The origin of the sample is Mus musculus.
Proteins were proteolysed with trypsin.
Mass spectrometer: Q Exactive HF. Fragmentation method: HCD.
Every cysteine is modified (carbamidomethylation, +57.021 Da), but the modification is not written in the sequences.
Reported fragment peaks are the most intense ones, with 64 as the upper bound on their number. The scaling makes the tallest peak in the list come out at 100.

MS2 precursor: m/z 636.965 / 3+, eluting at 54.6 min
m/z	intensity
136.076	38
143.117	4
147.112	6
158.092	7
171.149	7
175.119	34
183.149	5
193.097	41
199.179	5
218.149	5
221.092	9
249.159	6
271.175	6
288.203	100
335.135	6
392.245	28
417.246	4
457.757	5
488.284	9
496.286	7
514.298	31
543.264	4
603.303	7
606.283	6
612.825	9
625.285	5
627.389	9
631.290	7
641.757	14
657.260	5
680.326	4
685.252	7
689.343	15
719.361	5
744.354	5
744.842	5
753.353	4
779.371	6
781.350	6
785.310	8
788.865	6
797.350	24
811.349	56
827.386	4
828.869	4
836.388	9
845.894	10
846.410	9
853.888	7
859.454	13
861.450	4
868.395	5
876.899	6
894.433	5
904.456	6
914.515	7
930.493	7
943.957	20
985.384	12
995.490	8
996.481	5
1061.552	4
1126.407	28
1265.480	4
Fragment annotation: 136.08 is imm Y, 158.09 is y1-NH3, 175.12 is y1, 193.10 is a2, 221.09 is b2, 271.18 is y2-NH3, 288.20 is y2, 335.14 is b3, 392.25 is y6 2+, 417.25 is y3, 496.29 is y4-H2O, 514.30 is y4, 612.83 is y9 2+, 631.29 is prec-NH3 3+, 641.76 is b10 2+, 657.26 is a6, 685.25 is b6, 779.37 is y12-NH3 2+, 811.35 is b13 2+, 836.39 is y13-NH3 2+, 1126.41 is b9, 1265.48 is b10-NH3
Best hit: GYNAQEYYDRIPELR + a sodium ion in place of a proton (+21.982 Da) (site open) (0.90)
Observed mass: 1907.873 Da